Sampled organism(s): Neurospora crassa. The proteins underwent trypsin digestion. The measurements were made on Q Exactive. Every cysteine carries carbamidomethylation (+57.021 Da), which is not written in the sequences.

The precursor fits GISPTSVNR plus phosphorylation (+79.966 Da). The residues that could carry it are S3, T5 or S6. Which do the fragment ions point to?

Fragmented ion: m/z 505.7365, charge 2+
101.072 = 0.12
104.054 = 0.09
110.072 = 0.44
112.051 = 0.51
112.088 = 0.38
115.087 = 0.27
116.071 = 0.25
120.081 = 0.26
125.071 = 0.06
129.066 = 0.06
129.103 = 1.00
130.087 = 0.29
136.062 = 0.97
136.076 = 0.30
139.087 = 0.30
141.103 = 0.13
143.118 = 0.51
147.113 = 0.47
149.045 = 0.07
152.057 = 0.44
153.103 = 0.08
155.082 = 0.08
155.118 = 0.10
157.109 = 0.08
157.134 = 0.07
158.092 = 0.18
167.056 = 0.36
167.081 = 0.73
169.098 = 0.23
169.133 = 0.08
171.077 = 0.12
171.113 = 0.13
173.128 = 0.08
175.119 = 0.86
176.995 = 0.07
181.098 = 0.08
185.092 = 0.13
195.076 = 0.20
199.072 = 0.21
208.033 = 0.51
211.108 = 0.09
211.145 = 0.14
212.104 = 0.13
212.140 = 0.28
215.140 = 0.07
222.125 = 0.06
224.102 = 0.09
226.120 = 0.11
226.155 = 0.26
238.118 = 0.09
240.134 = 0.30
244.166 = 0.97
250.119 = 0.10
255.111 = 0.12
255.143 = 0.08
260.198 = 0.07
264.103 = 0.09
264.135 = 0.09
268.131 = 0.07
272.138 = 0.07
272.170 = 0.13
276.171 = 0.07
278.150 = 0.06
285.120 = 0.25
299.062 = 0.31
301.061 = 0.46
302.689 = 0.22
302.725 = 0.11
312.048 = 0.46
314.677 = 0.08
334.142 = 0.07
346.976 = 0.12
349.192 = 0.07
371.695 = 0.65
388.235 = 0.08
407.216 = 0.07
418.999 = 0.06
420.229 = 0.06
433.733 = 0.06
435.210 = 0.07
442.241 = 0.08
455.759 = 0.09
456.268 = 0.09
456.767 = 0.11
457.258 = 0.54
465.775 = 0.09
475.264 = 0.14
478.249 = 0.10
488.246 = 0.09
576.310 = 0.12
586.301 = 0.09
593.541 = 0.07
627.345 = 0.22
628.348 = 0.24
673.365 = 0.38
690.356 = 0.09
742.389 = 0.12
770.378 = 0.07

Take y5 at 576.310 and y6 at 673.365: this evidence fits S3 and not T5. Agreement with y4 at 475.264, y5 at 576.310 and y6 at 673.365 is found for S3 but not for S6. The modification is assigned to S3: GIS(ph)PTSVNR.

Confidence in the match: 0.99
Annotation:
  112.09 immonium R-NH3
  143.12 a2
  153.10 b2-H2O
  157.11 y1-H2O
  158.09 y1-NH3
  171.11 b2
  175.12 y1
  240.13 b3-H3PO4
  272.14 y2-NH3
  371.70 y7-H3PO4²⁺
  388.24 y3
  457.26 y4-H2O
  475.26 y4
  576.31 y5
  673.37 y6
  742.39 y7-H3PO4